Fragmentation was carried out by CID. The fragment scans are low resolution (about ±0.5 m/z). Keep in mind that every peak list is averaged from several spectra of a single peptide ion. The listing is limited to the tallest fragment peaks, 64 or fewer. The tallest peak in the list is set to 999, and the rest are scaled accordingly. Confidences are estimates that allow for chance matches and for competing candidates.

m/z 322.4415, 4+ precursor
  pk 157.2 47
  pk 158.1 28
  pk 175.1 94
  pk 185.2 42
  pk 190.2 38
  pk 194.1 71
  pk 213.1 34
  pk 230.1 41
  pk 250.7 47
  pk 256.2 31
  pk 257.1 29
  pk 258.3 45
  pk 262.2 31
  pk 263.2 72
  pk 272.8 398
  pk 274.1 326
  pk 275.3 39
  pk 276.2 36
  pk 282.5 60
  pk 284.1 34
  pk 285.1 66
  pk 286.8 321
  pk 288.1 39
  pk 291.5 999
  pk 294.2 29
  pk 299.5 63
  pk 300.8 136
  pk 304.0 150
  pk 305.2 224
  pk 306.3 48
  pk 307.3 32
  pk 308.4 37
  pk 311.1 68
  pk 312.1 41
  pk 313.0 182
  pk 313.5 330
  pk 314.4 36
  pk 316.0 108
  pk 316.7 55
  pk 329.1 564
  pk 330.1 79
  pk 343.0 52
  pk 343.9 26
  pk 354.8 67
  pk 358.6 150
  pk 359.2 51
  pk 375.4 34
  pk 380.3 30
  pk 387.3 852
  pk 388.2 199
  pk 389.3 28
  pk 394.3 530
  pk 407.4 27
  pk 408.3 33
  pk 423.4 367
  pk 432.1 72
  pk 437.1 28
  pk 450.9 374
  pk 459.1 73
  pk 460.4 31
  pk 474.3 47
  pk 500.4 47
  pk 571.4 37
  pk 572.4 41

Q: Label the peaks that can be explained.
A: 175.1 (y1); 274.1 (y2); 387.3 (y3); 500.4 (y4); 571.4 (y5); 423.4 (y7^2+); 329.1 (b3); 394.3 (b7^2+); 450.9 (b8^2+); 358.6 (b6^2+ or y9^3+); 388.2 (y3 isotope)

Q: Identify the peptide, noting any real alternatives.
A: RGDIHHAIIVR [high, 99%]

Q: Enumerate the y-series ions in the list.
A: y1, y2, y3, y4, y5 and y7.